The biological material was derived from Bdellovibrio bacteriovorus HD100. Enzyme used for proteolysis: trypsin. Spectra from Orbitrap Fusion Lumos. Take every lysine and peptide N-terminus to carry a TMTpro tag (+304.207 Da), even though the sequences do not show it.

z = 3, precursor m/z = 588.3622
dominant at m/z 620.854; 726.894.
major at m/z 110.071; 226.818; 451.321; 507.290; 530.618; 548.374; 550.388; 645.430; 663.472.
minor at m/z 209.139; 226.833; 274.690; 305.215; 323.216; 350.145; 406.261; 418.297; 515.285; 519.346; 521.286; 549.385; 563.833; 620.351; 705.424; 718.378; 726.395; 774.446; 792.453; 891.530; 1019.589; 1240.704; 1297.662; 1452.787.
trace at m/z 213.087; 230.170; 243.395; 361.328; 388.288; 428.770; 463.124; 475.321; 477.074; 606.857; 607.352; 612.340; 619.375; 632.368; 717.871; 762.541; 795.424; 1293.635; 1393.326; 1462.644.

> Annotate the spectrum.
y1: 451.32
y2: 548.37
y2++: 274.69
y3: 645.43
y3++: 323.22
b1: 406.26
b2: 519.35
b3: 705.42
b4: 792.45
b5: 891.53
b6: 1019.59
b4-H2O: 774.45
tag ion: 305.22

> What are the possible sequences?
TIWSVQVPPK (99%)